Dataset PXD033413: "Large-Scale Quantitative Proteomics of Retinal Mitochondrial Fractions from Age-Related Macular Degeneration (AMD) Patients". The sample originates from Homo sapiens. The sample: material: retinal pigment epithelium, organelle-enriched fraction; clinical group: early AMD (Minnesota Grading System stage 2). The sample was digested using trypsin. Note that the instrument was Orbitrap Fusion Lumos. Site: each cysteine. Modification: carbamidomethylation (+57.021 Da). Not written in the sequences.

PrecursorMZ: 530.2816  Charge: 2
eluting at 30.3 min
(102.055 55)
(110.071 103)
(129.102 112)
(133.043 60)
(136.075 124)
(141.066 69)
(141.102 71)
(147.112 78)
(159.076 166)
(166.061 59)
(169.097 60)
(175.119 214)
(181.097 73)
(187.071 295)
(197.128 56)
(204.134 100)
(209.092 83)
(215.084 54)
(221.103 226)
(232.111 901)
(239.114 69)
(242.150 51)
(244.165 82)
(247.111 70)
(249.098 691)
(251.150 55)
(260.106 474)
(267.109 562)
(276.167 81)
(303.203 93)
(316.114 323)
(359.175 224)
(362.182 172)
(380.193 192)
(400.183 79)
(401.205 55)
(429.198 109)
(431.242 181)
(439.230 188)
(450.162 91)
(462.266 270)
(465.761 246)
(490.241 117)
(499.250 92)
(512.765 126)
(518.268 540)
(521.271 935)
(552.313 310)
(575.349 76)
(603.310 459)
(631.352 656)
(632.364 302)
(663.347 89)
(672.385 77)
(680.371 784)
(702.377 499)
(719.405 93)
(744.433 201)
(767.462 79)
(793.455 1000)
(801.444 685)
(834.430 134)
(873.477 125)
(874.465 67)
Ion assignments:
| m/z | ion |
|---|---|
| 175.119 | y1 |
| 276.167 | y2 |
| 439.230 | y3 |
| 552.313 | y4 |
| 680.371 | y5 |
| 793.455 | y6 |
| 465.761 | y7(2+) |
| 267.109 | b2 |
| 380.193 | b3 |
| 663.347 | y5-NH3 |
| 249.098 | b2-H2O |
| 362.182 | b3-H2O |
| 490.241 | b4-H2O |
| 102.055 | a1 |
| 239.114 | a2 |
| 521.271 | precursor-H2O(2+) |
| 242.150 | internal LQ |
| 251.150 | internal HL |
| 110.071 | imm. H |
| 136.075 | imm. Y |
Interpretation: EHLQLYTR
Chance of being right: 0.99
Lower-ranked matches: none
Modifications: none | Elemental formula: C47H74N14O14 | Precursor mass error: -2.1 ppm | Observed mass: 1058.549 Da | Residues the ladder does not order: none
Likely co-fragmented peptide: CVVVGDGAVGK (2+, m/z 530.78): y1 147.112, y2 204.134, b2 260.106, y3 303.203, b3 359.175, y7 603.310, y8 702.377, y9 801.444